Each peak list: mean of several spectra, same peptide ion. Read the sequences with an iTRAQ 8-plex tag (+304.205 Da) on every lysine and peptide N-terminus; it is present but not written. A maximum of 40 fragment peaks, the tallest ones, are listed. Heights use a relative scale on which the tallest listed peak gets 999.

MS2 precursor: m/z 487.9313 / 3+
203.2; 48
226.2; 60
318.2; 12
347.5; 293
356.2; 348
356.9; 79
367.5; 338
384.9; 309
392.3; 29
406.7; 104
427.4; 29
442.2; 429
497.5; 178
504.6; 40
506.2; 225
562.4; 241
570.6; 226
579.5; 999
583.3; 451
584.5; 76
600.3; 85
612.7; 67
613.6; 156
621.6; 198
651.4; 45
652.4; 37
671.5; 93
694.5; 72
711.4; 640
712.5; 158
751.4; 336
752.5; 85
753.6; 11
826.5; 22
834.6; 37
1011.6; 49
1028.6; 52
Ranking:
1. DYQGDQK 0.99
Modifications: only the fixed ones
Calculated mass: 1460.7721 Da
Matched intensity: 70%
Protein: Mitochondrial outer membrane protein porin 3 (VDAC3, Q9SMX3)
Taxon: Arabidopsis thaliana
Stretches of unproven order: D1-Y2
Peaks accounted for: 226.2 = y1^2, 367.5 = y4-18^2, 384.9 = b4^2, 392.3 = a1, 442.2 = b5^2, 497.5 = b6-18^2, 506.2 = b6^2, 562.4 = y2-17, 579.5 = y2, 583.3 = b2, 584.5 = b2+i, 694.5 = y3, 711.4 = b3, 712.5 = b3+i, 751.4 = y4, 752.5 = y4+i, 1011.6 = b6

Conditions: Sampled organism(s): Arabidopsis thaliana. Fragment ions were generated by CID. Fragment tolerance: 0.5 m/z.